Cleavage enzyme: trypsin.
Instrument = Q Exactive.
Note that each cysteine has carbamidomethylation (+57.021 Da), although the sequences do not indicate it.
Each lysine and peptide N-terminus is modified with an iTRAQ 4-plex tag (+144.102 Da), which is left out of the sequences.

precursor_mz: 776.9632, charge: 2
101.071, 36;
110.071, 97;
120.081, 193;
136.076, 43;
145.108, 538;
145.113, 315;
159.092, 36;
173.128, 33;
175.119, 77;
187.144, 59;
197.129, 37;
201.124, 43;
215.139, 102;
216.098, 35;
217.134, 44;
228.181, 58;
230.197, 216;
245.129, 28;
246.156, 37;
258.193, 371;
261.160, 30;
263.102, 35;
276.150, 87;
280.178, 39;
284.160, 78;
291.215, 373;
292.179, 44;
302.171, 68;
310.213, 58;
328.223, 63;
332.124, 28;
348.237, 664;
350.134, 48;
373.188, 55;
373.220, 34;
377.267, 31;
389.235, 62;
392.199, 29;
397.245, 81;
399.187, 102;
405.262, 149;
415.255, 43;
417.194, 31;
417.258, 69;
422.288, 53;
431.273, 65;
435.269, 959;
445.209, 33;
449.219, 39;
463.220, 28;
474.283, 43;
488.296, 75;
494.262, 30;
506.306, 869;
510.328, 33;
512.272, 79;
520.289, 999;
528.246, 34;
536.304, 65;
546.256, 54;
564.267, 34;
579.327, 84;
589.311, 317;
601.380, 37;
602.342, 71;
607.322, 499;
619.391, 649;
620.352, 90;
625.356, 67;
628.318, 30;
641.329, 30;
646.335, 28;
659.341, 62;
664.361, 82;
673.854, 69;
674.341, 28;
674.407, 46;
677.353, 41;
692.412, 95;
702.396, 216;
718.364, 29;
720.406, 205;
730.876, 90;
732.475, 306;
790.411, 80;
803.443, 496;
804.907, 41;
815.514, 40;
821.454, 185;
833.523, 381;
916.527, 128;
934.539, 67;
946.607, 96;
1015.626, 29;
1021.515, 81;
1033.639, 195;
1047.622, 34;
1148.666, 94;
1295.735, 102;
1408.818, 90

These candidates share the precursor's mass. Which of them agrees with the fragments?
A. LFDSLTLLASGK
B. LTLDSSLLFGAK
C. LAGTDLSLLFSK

It's A: LFDSLTLLASGK.

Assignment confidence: 99%
Ions assigned: 120.081: imm. F | 145.108: cleaved tag | 173.128: int. SL-CO | 187.144: int. LT-CO | 197.129: int. LT-H2O | 201.124: int. SL | 215.139: int. LT | 216.098: int. ASG | 230.197: a1 | 258.193: b1 | 263.102: int. FD | 284.160: int. SLT-H2O | 291.215: y1 | 302.171: int. SLT | 310.213: int. LTL-H2O | 328.223: int. LTL | 332.124: int. FDS-H2O | 348.237: y2 | 350.134: int. FDS | 377.267: a2 | 405.262: b2 | 415.255: int. SLTL | 417.258: y3-H2O | 435.269: y3 | 463.220: int. FDSL | 488.296: y4-H2O | 506.306: y4 | 520.289: b3 | 579.327: a4 | 589.311: b4-H2O | 601.380: y5-H2O | 607.322: b4 | 619.391: y5 | 692.412: a5 | 702.396: b5-H2O | 720.406: b5 | 732.475: y6 | 803.443: b6-H2O | 815.514: y7-H2O | 821.454: b6 | 833.523: y7 | 916.527: b7-H2O | 934.539: b7 | 946.607: y8 | 1015.626: y9-H2O | 1033.639: y9 | 1047.622: b8 | 1148.666: y10 | 1295.735: y11